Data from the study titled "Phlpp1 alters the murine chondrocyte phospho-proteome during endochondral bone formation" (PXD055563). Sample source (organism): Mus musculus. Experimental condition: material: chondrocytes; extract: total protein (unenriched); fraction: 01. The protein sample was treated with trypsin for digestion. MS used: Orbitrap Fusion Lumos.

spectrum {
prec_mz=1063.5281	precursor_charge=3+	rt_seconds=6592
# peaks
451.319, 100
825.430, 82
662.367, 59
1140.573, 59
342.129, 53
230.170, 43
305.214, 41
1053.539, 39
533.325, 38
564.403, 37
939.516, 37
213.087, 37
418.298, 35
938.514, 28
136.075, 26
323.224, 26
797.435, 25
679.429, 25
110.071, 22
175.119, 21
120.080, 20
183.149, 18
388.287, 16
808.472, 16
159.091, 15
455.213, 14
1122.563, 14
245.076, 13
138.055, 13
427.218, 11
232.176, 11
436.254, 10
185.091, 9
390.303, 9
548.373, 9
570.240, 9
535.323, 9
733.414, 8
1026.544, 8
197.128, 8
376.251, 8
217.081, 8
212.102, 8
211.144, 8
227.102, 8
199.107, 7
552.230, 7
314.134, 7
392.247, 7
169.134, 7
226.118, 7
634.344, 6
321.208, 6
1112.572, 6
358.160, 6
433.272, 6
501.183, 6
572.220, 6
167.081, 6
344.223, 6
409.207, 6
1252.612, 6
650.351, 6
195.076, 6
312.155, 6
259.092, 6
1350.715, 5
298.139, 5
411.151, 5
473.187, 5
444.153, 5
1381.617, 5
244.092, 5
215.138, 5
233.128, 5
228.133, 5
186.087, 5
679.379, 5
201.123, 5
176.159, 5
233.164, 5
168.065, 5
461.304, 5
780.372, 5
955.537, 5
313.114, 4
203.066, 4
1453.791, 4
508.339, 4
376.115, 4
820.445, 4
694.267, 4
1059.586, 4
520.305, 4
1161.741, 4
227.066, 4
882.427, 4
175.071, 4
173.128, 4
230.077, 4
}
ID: [+304.2071]-LDEYLN[+0.9840]SPLPDEIDENSMEDIK[+304.2071]
Probability: 80%
Also possible: [+304.2071]-LDEYLN[+0.9840]SPLPDEIDNESMEDIK[+304.2071], probability 15%
These differ by one swap of neighbours.
Precursor neutral mass: 3187.562 Da
Fragment matches for the leading candidate: y1 (451.319), y2 (564.403), y3 (679.429), y4 (808.472), y5 (939.516), y6 (1026.544), b1 (418.298), b2 (533.325), b3 (662.367), b4 (825.430), b5 (938.514), b6 (1053.539), b7 (1140.573), b9 (1350.715), y8-NH3 (1252.612), b7-H2O (1122.563), a1 (390.303), a4 (797.435), a7 (1112.572), internal-SP-H2O (167.081), internal-N[+0.9840]S-CO (175.071), internal-PL-CO (183.149), internal-SP (185.091), internal-N[+0.9840]S (203.066), internal-PL (211.144), internal-PD (213.087), internal-DE-CO (217.081), internal-DE-H2O (227.066), internal-EN (244.092), internal-DE (245.076), internal-PDE (342.129), internal-DEI (358.160), internal-MED (376.115), internal-LPDE (455.213), internal-DEID (473.187), internal-PDEID (570.240), imm(Y) (136.075), whole tag (305.214)